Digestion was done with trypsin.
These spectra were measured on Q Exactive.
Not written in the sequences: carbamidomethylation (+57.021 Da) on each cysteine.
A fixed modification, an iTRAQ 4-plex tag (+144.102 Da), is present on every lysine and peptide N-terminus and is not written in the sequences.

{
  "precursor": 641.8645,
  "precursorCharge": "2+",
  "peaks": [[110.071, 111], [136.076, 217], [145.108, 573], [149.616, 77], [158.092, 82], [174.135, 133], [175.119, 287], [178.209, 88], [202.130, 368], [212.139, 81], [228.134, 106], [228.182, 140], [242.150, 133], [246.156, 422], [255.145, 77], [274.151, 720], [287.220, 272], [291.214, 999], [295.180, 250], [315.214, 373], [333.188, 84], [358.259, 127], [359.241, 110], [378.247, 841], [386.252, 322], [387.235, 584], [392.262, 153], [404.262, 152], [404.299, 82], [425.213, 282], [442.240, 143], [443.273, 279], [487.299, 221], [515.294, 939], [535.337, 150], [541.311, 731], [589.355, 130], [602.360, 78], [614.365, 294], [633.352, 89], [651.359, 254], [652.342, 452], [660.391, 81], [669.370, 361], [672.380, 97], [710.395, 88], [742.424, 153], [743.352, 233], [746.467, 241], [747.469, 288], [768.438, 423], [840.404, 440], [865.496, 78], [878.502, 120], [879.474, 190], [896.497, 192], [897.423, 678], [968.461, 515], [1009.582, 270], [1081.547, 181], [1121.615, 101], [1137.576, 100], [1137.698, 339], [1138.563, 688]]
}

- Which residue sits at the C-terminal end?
  Lysine, written K.

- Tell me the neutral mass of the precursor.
  1281.714 Da, where the mass equals 2 times (m/z − 1.00728).

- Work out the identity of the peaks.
  291.214	y1
515.294	b3
378.247	y2
541.311	y3
274.151	b1
387.235	b2
145.108	cleaved tag
652.342	y4-NH3
768.438	y5
246.156	a1
669.370	y4
614.365	b4
1009.582	y7
651.359	y4-H2O
487.299	a3
136.076	imm(Y)
896.497	y6
879.474	y6-NH3
742.424	b5
242.150	internal-LQ
359.241	a2
228.134	internal-QV
633.352	precursor-NH3^2

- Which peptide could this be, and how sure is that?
  ELQVQYSK
How sure: 99%
Not ruled out: none close